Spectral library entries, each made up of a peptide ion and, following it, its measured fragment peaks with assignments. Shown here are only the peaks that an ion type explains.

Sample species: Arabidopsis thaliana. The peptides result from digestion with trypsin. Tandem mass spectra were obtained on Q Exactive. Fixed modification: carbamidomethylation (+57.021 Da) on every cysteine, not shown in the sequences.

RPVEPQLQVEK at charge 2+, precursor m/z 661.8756
101.071/46.6 <imm Q>
102.055/11.9 <imm E>
112.087/7.5 <imm R-NH3>
129.102/100.0 <y_1-H2O>
130.086/54.3 <y_1-NH3>
147.113/69.2 <y_1>
226.118/11.4 <internal PQ>
228.133/5.9 <internal QV>
242.149/10.6 <internal QL>
258.144/48.4 <y_2-H2O>
276.154/22.2 <y_2>
354.195/6.6 <b_6(2+)>
375.223/15.7 <y_3>
410.738/9.7 <b_7(2+)>
482.273/43.0 <b_4>
707.383/64.1 <b_6>
792.471/24.5 <a_7>
820.469/33.8 <b_7>
948.526/45.5 <b_8>
1148.627/6.3 <y_10-H2O>
1176.638/9.7 <b_10>
Certainty: 0.99

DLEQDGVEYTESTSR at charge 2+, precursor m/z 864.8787
136.076/10.7 <imm Y>
175.119/35.4 <y_1>
201.123/100.0 <a_2>
229.118/34.2 <b_2>
240.098/25.5 <internal EQ-H2O>
244.093/4.8 <internal QD>
258.109/5.0 <internal EQ>
286.140/5.2 <internal GVE>
358.159/10.3 <b_3>
450.232/23.9 <y_4>
579.272/14.0 <y_5>
680.322/30.0 <y_6>
843.382/61.0 <y_7>
954.423/10.5 <y_8-H2O>
972.428/88.8 <y_8>
1071.480/15.9 <y_9>
1128.516/71.3 <y_10>
1243.537/52.8 <y_11>
1354.592/12.9 <y_12-NH3>
1371.615/9.9 <y_12>
1500.657/5.2 <y_13>
Certainty: 0.99